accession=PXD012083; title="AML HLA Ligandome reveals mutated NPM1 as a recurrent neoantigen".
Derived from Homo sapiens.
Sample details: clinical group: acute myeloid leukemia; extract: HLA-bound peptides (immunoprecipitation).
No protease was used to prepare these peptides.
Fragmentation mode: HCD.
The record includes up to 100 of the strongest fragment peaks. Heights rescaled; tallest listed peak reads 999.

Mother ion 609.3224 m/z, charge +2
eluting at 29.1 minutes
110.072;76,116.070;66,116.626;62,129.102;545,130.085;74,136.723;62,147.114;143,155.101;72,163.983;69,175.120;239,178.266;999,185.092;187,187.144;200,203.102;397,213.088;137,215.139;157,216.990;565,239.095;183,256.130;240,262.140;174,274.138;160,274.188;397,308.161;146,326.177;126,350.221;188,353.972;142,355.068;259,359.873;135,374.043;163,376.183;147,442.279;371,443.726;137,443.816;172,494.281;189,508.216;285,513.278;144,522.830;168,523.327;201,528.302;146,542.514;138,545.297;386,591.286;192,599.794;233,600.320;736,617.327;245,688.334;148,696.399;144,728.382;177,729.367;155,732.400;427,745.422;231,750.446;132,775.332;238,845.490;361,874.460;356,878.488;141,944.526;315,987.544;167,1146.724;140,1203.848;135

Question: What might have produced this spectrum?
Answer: ETIEKLQNDK
Probability correct: 0.99

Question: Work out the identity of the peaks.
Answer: y_1-H2O (129.10) | y_1-NH3 (130.09) | y_1 (147.11) | a_2 (203.10) | b_2-H2O (213.09) | y_2 (262.14) | b_3-H2O (326.18) | y_3 (376.18) | y_8^2 (494.28) | prec-H2O^2 (600.32) | y_5 (617.33) | b_6-H2O (696.40) | y_6 (745.42) | y_7 (874.46) | y_8 (987.54)

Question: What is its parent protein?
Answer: Protein phosphatase 1 regulatory subunit 21 (PPP1R21, Q6ZMI0), residues 167 to 176.

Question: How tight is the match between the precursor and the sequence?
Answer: Computed m/z 609.3222, giving +0.3 ppm error.

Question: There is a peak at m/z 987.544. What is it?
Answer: m/z 987.544 is identified as y_8, representing the last 8 residues (IEKLQNDK), charge 1+.